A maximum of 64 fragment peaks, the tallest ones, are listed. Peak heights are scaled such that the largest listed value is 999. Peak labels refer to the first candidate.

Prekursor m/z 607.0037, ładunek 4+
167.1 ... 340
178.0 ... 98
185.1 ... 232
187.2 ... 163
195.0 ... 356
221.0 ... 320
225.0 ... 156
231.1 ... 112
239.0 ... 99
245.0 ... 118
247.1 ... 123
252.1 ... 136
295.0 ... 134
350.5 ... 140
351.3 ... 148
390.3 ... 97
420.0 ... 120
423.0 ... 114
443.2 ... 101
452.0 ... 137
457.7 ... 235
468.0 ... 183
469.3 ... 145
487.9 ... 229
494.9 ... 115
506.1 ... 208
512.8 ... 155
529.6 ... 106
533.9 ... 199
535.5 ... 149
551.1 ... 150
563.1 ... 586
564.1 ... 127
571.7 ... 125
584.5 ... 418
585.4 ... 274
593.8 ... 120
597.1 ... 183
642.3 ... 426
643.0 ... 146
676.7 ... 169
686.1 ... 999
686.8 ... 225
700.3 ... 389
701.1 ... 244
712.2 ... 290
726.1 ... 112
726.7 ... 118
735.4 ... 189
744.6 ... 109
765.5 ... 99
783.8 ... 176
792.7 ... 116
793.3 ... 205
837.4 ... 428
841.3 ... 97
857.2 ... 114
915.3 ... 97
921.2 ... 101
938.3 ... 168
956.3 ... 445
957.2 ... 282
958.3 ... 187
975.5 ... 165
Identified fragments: 185.1 = y1 +R(+10.01), 506.1 = y4 +PSH, 563.1 = y5 +G, 700.3 = y6 +H, 837.4 = y7 +H, 642.3 = y11^2, 686.1 = y12^2 +S, 735.4 = y13^2 +V, 793.3 = y14^2 +D, 915.3 = y16^2 +DE, 195.0 = b2 +GH, 252.1 = b3 +G, 597.1 = b6 +SEE, 712.2 = b7 +D, 841.3 = b8 +E, 956.3 = b9 +D, 571.7 = b11^2 +VS, 167.1 = y1-H2O or a2, 564.1 = y5 13C, 957.2 = b9 13C
Match: GHGSEEDEDVSDGHHHHGPSHR(+10.01) 99%
Modifications: a heavy SILAC label on R22
Formula: C90[13C]6H135N33[15N]4O38
Monoisotopic mass: 2423.9851 Da
Explained intensity: 47%
Protein match: Sarcoplasmic reticulum histidine-rich calcium-binding protein (HRC, P23327)
Taxon: Homo sapiens

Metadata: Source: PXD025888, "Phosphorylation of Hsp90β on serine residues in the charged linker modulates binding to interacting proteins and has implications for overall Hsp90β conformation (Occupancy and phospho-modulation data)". The specimen is from Homo sapiens. Run on Orbitrap Fusion. Fragment tolerance: 0.5 m/z.